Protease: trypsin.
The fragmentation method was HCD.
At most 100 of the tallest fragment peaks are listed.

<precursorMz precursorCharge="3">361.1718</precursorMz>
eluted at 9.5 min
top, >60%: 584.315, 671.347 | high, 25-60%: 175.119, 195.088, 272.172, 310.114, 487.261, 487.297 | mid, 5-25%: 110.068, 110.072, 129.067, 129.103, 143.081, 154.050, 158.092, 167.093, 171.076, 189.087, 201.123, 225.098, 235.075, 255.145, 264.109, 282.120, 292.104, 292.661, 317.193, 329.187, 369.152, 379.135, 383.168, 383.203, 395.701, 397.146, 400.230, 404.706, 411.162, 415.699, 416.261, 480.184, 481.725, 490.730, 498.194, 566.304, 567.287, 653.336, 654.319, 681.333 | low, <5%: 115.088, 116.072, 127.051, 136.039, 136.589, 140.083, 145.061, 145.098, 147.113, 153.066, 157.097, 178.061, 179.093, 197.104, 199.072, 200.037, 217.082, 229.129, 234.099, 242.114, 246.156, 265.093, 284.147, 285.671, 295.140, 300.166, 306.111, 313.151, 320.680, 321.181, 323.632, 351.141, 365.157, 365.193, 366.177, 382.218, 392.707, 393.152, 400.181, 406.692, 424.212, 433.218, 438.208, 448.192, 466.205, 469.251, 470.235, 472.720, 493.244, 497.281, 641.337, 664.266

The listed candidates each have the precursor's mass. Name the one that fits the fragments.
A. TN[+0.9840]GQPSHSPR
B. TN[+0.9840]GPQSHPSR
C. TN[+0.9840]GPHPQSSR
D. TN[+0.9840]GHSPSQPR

Answer: D

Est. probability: 99%
Peaks accounted for:
| m/z | ion |
|---|---|
| 584.315 | y(5) |
| 671.347 | y(6) |
| 272.172 | y(2) |
| 310.114 | internal-N[+0.9840]GH |
| 175.119 | y(1) |
| 195.088 | internal-GH |
| 487.261 | y(4) |
| 110.072 | imm H |
| 395.701 | y(7)-H2O²⁺ |
| 397.146 | internal-N[+0.9840]GHS |
| 282.120 | internal-GHS |
| 255.145 | y(2)-NH3 |
| 481.725 | y(9)-H2O²⁺ |
| 400.230 | y(3) |
| 225.098 | internal-HS |
| 383.203 | y(3)-NH3 |
| 264.109 | internal-GHS-H2O |
| 567.287 | y(5)-NH3 |
| 490.730 | y(9)²⁺ |
| 167.093 | internal-GH-CO |
| 292.661 | y(5)²⁺ |
| 189.087 | a(2) |
| 383.168 | a(4) |
| 404.706 | y(7)²⁺ |
| 653.336 | y(6)-H2O |
| 480.184 | b(5)-H2O |
| 498.194 | b(5) |
| 158.092 | y(1)-NH3 |
| 654.319 | y(6)-NH3 |
| 411.162 | b(4) |
| 566.304 | y(5)-H2O |
| 217.082 | b(2) |
| 136.589 | y(2)²⁺ |
| 424.212 | y(8)-H2O²⁺ |
| 433.218 | y(8)²⁺ |
| 393.152 | b(4)-H2O |
| 470.235 | y(4)-NH3 |
| 295.140 | internal-PSQ-H2O |
| 313.151 | internal-PSQ |
| 382.218 | y(3)-H2O |
| 664.266 | b(7)-H2O |
| 469.251 | y(4)-H2O |
| 199.072 | b(2)-H2O |
| 284.147 | y(5)-NH3²⁺ |
| 400.181 | internal-SPSQ |
| 197.104 | internal-HS-CO |